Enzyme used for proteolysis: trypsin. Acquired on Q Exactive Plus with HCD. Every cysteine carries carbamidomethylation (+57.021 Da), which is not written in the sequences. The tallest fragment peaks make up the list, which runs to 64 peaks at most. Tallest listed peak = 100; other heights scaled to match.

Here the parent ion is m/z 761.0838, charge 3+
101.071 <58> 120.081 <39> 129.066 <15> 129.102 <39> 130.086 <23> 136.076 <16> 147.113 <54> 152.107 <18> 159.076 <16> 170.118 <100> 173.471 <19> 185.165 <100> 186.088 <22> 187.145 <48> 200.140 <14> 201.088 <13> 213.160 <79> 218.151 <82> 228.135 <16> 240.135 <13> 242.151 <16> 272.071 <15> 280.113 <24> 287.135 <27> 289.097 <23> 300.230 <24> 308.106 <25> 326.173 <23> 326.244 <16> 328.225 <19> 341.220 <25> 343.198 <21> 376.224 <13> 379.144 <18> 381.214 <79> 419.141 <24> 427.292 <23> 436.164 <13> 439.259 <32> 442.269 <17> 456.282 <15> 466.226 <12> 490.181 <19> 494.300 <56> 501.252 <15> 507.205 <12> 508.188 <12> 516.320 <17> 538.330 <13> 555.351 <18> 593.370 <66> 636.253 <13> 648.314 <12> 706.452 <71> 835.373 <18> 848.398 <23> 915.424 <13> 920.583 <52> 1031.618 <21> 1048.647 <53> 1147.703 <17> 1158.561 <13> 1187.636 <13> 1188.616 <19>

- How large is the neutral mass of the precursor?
  Applying (m/z − 1.00728) × 3 yields 2280.230 Da.

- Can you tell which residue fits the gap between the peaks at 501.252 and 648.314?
  The match is phenylalanine (F): gap 147.062, residue mass 147.068.

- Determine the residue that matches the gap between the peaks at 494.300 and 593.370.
  They sit 99.070 apart, and that matches valine (V) (residue mass 99.068).

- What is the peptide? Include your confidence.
  VIQCFAETGQVQK[hydroxyisobutyryl]IVLYAK
Estimated confidence: 0.90

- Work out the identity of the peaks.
  147.113 is y1, 218.151 is y2, 381.214 is y3, 494.300 is y4, 593.370 is y5, 706.452 is y6, 920.583 is y7, 1048.647 is y8, 1147.703 is y9, 213.160 is b2, 341.220 is b3, 501.252 is b4, 648.314 is b5, 848.398 is b7, 129.102 is y1-H2O, 130.086 is y1-NH3, 200.140 is y2-H2O, 1031.618 is y8-NH3, 185.165 is a2, 159.076 is internal-TG, 186.088 is internal-GQ, 201.088 is internal-AE, 228.135 is internal-QV, 242.151 is internal-IQ, 280.113 is internal-CF-CO, 287.135 is internal-TGQ, 289.097 is internal-QC, 300.230 is internal-K[hydroxyisobutyryl]I-CO, 308.106 is internal-CF, 326.244 is internal-IVL, 328.225 is internal-K[hydroxyisobutyryl]I, 343.198 is internal-QK[hydroxyisobutyryl], 376.224 is internal-VLY, 379.144 is internal-CFA, 427.292 is internal-K[hydroxyisobutyryl]IV, 436.164 is internal-QCF, 442.269 is internal-VQK[hydroxyisobutyryl], 456.282 is internal-QK[hydroxyisobutyryl]I, 507.205 is internal-QCFA, 508.188 is internal-CFAE, 555.351 is internal-VQK[hydroxyisobutyryl]I, 101.071 is Q immonium, 120.081 is F immonium, 136.076 is Y immonium